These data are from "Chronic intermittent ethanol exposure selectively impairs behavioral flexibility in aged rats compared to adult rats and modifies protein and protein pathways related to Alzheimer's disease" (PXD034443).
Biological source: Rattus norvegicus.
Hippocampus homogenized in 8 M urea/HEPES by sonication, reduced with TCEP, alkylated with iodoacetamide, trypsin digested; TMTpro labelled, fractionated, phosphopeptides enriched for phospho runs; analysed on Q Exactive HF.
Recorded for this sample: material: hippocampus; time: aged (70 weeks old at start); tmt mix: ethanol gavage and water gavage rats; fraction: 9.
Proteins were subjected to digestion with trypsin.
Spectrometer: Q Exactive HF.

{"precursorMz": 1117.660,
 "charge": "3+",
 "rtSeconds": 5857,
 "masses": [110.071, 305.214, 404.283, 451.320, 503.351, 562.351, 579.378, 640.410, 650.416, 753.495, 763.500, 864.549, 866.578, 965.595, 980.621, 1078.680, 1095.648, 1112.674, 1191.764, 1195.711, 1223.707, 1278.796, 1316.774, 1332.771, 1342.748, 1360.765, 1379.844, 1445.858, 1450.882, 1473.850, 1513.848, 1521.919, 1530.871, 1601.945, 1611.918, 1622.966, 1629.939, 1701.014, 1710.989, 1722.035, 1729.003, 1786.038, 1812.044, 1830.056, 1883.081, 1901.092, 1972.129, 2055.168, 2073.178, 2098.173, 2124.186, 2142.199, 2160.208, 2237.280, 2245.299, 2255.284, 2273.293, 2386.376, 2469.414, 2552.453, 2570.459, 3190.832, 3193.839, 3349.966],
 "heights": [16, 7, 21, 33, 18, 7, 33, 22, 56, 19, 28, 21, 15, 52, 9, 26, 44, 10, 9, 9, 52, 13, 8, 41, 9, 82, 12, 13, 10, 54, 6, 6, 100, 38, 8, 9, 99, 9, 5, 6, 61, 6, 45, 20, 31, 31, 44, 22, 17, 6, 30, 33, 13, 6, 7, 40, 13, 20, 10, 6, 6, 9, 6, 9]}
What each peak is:
451.320,y1
579.378,y2
650.416,y3
763.500,y4
864.549,y5
965.595,y6
1078.680,y7
1191.764,y8
1278.796,y9
1379.844,y10
1450.882,y11
1521.919,y12
1622.966,y13
1722.035,y14
404.283,b1
503.351,b2
640.410,b3
753.495,b4
866.578,b5
980.621,b6
1095.648,b7
1223.707,b8
1360.765,b9
1473.850,b10
1530.871,b11
1629.939,b12
1729.003,b13
1830.056,b14
1901.092,b15
1972.129,b16
2073.178,b17
2160.208,b18
2273.293,b19
2386.376,b20
562.351,y2-NH3
1342.748,b9-H2O
1513.848,b11-NH3
1611.918,b12-H2O
1710.989,b13-H2O
1812.044,b14-H2O
1883.081,b15-H2O
2055.168,b17-H2O
2142.199,b18-H2O
2255.284,b19-H2O
2469.414,b21-H2O
2570.459,b22-H2O
1195.711,a8
1332.771,a9
1445.858,a10
1601.945,a12
1701.014,a13
2245.299,a19
110.071,H immonium
305.214,tag ion
Assignment: [+304.2071]-VVHLLNDQHLGVVTAATSLITTLAQK[+304.2071] [0.99]
Modified residues: a TMTpro tag on the N-terminus and a TMTpro tag on K26
Elemental formula: C138[13C]14H258N36[15N]4O43
Calculated mass: 3349.9583 Da
Protein match: AP-2 complex subunit alpha-2 (Ap2a2, P18484)
Protein positions: 192-217
Species: Rattus norvegicus
Precursor neutral mass: 3349.958 Da
Order not fixed by the main ion series: none